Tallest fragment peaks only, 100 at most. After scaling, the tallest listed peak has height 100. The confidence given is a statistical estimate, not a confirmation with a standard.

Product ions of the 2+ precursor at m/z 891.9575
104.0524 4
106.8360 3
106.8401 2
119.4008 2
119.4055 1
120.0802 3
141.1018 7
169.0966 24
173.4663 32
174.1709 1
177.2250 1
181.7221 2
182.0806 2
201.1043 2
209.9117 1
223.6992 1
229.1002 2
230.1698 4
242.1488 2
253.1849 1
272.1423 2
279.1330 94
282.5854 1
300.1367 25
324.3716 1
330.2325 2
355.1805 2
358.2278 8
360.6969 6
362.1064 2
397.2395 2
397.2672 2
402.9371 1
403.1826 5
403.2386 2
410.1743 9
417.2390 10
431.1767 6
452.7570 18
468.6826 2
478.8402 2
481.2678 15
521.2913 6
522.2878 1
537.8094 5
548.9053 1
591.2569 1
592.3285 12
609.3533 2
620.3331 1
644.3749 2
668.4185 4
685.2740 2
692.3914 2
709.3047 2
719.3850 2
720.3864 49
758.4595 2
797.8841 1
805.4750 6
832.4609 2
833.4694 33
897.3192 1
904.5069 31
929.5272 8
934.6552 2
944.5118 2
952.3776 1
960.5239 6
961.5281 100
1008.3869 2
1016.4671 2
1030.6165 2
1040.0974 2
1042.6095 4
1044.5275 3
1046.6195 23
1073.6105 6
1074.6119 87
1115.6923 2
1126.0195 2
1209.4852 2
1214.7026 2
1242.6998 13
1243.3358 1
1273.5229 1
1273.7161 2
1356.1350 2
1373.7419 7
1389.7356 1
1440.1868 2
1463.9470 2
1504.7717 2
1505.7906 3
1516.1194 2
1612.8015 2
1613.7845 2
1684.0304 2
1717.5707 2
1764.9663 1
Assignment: (+229.16)-QYAQIAGLPAMMPY 0.99
Mods: a TMT 6/10/11-plex tag on the N-terminus | Monoisotopic mass: 1781.9047 Da | Precursor error: -2.4 ppm | Bonds covered: 12 of 13 | From protein: Probable alpha/beta-glucosidase agdC (CTHT_0050770, G0SD45) | Taxon: Chaetomium thermophilum | Observed mass: 1781.900 Da | Peptide ends: one end was not made by the enzyme | Residues the ladder does not order: P9-A10
Fragment assignments:
104.0524  imm M
141.1018  int(PA-CO)
169.0966  int(PA)
182.0806  y1
201.1043  int(MP-CO)
229.1002  int(MP)
230.1698  whole tag
242.1488  int(QI)
279.1330  y2
300.1367  int(PAM)
330.2325  a1
358.2278  b1
410.1743  y3
431.1767  int(PAMM)
521.2913  b2
592.3285  b3
692.3914  a4
709.3047  y6
720.3864  b4
805.4750  a5
833.4694  b5
904.5069  b6
961.5281  b7
1046.6195  a8
1074.6119  b8
1214.7026  a10
1242.6998  b10
1373.7419  b11
1504.7717  b12

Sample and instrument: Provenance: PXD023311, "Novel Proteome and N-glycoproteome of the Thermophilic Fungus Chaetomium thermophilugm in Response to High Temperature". The sample was obtained from Thermochaetoides thermophila. Experimental condition: strain: CGMCC 3.17990; material: mycelium; medium: CCM medium; time: 3 days growth; temperature: 30, 50 and 55 °C mixed in one TMT set; fraction: 2. The protein sample was treated with trypsin for digestion. Instrument = Q Exactive Plus; fragmentation = HCD.